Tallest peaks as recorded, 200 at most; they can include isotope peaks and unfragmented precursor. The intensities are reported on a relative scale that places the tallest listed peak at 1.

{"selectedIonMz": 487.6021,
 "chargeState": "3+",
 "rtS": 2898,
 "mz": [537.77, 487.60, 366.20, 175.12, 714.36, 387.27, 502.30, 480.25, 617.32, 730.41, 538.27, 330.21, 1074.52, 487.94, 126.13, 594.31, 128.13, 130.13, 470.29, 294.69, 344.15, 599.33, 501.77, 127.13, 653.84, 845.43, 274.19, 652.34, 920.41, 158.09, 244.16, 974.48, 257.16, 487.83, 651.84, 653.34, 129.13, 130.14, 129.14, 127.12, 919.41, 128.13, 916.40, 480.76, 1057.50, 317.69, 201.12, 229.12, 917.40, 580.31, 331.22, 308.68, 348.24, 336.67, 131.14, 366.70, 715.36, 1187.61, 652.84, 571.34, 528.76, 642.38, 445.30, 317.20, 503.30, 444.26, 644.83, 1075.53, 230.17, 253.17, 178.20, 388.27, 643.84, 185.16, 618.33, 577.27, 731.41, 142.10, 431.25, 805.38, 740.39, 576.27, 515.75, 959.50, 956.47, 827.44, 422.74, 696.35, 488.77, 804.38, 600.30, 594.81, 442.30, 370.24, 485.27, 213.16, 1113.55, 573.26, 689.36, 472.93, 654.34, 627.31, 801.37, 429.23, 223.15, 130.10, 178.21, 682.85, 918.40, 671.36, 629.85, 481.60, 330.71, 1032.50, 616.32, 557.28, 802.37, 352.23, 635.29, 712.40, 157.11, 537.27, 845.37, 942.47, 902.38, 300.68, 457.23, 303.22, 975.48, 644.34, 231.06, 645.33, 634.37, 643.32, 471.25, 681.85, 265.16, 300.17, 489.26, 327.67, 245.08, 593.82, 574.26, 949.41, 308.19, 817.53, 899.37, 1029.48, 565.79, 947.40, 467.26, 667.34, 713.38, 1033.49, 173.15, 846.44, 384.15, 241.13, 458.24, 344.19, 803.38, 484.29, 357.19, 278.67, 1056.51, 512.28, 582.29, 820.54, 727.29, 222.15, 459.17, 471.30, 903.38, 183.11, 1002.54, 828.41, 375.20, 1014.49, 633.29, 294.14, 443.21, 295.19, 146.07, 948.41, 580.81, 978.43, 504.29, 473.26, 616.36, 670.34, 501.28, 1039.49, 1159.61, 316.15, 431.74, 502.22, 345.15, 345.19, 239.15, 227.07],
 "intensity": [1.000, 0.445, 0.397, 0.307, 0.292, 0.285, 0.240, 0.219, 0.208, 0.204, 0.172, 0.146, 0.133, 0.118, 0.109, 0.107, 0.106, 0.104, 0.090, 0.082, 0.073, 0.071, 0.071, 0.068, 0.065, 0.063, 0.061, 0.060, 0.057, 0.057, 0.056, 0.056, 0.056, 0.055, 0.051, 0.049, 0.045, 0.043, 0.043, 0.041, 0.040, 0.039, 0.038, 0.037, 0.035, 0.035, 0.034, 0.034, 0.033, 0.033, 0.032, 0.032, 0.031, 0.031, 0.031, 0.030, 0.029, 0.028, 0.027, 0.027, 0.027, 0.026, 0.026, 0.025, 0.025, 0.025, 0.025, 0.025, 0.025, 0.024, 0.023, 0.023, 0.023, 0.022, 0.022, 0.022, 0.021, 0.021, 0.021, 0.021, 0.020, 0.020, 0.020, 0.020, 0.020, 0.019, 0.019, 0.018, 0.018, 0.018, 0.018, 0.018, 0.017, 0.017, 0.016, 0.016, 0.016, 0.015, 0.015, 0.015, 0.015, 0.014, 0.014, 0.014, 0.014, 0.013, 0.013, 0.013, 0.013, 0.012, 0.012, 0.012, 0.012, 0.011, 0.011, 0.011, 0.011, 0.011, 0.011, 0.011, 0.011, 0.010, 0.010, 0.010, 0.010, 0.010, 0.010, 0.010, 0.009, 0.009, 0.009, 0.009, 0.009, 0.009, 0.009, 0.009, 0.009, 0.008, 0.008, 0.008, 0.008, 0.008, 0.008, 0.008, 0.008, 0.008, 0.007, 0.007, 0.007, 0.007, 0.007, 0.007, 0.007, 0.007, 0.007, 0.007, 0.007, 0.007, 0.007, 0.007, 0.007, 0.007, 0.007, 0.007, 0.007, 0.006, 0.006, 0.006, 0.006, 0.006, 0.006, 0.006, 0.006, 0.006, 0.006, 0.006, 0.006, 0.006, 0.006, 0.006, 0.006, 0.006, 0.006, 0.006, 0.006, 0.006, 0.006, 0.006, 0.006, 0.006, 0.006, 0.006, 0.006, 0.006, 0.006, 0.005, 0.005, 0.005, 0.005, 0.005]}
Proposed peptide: [TMT6plex]-TREDLDDLVR
Estimated probability: 99%
Mods: a TMT 6/10/11-plex tag on the N-terminus; Chemical formula: C58[13C]4H106N17[15N]O22; Calculated mass: 1459.7834 Da; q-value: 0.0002; Source protein: L-xylulose reductase (Dcxr, Q91X52); Taxon: Mus musculus; Order not shown by the fragments: none
Identified fragments: reporter = 126.13, reporter = 127.12, reporter = 127.13, reporter = 128.13, reporter = 128.13, reporter = 129.13, reporter = 129.14, reporter = 130.13, reporter = 130.14, reporter = 131.14, y1-H2O = 157.11, y1-NH3 = 158.09, y1 = 175.12, int LV-CO = 185.16, int DL-CO = 201.12, int LV = 213.16, int ED-H2O = 227.07, int DL = 229.12, intact tag = 230.17, int DD = 231.06, b2++ = 244.16, int ED = 245.08, y2-NH3 = 257.16, y2 = 274.19, b3-NH3++ = 300.17, a1 = 303.22, b3++ = 308.68, b1 = 331.22, int DLD = 344.15, int DLD isotope = 345.15, b4-H2O++ = 357.19, b4++ = 366.20, b4++ isotope = 366.70, y3-NH3 = 370.24, y3 = 387.27, y3 isotope = 388.27, b5++ = 422.74, int DDLV = 443.21, int LDDL = 457.23, int DLDD = 459.17, b2-NH3 = 470.29, b6-H2O++ = 471.25, b2-NH3 isotope = 471.30, b6++ = 480.25, b6++ isotope = 480.76, parent-H2O+++ = 481.60, y4-H2O = 484.29, y4-NH3 = 485.27, parent+++ = 487.60, parent+++ isotope = 487.94, y4 = 502.30, y4 isotope = 503.30, b7-H2O++ = 528.76, b7++ = 537.77, b7++ isotope = 538.27, y9-NH3++ = 557.28, y9++ = 565.79, b8++ = 594.31, b8++ isotope = 594.81, b3-NH3 = 599.33, y5-NH3 = 600.30, b3 = 616.36, y5 = 617.32, y5 isotope = 618.33, b9++ = 643.84, b9++ isotope = 644.34, y6-H2O = 712.40, b4-H2O = 713.38, b4-NH3 = 714.36, b4-NH3 isotope = 715.36, y6 = 730.41, y6 isotope = 731.41, b5-NH3 = 827.44, y7-NH3 = 828.41, y7 = 845.43, y7 isotope = 846.44, b6-NH3 = 942.47, y8-H2O = 956.47, b6 = 959.50, y8 = 974.48, y8 isotope = 975.48, b7-H2O = 1056.51, b7-NH3 = 1057.50, b7 = 1074.52, b7 isotope = 1075.53, y9-NH3 = 1113.55, a8 = 1159.61, b8 = 1187.61

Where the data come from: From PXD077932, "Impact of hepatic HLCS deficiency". The biological material was derived from Mus musculus. Conditions of this sample: run type: fraction series; material: liver; genotype: Hlcs floxed; time: 24 h fasted; tmt mix: eGFP-injected control and iCre-injected Hlcs liver knockout; fraction: 12. The protease here was trypsin. MS/MS on Orbitrap Fusion Lumos, fragmentation by HCD.